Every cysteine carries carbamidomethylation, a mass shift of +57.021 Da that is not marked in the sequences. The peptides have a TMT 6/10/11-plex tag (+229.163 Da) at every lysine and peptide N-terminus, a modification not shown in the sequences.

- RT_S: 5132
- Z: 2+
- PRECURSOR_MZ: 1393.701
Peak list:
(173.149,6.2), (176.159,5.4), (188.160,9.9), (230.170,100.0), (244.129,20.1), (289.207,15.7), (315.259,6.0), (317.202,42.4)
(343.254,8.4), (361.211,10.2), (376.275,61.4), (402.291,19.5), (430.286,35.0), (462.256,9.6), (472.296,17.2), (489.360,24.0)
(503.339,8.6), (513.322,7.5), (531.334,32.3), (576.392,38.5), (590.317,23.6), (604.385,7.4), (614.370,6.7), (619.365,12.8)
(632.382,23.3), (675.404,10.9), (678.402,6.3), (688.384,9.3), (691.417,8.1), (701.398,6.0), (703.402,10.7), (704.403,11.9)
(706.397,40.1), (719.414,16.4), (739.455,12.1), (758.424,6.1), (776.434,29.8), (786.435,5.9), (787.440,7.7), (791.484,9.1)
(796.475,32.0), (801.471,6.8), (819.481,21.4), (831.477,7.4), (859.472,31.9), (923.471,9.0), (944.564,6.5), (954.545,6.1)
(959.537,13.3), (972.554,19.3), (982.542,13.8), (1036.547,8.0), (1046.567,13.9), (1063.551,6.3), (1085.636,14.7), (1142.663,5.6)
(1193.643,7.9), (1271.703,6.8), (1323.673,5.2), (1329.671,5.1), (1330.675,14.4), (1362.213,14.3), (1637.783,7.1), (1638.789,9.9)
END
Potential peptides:
1. SLTTSGM(ox)LLGEEEFSYGYSLK [very likely, 90%]
Mods: oxidation on M7 | Elemental formula: C119[13C]8H198N24[15N]2O41S | Share of listed intensity explained: 66% | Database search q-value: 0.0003 | Cleavage: one end was not made by the enzyme | Residues the ladder does not order: G10-E13
Peaks accounted for: tag ion at 230.170, y1 at 376.275, b1 at 317.202, y3 at 576.392, b2 at 430.286, b3 at 531.334, y5 at 796.475, b7-CH4SO at 859.472, b6 at 776.434, y2 at 489.360, b4 at 632.382, a2 at 402.291, b8-CH4SO at 972.554, b5 at 719.414, a1 at 289.207, b9-CH4SO at 1085.636, y7 at 1046.567, y6 at 959.537, y4 at 739.455, y12 isotope at 1638.789, b7 at 923.471, a3 at 503.339, a5 at 691.417, b8 at 1036.547, y8 at 1193.643, b3-H2O at 513.322, a4 at 604.385, y12 at 1637.783, b11-CH4SO at 1271.703, b4-H2O at 614.370, b6-H2O at 758.424, b5-H2O at 701.398, b10-CH4SO at 1142.663

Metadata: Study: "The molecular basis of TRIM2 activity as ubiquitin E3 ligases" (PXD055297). The study covers Homo sapiens and Mus musculus. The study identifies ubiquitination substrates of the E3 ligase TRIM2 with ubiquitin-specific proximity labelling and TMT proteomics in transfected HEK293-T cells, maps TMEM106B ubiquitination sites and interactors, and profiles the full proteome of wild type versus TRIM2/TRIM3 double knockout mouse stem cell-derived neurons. enzyme=trypsin. Acquired with HCD fragmentation.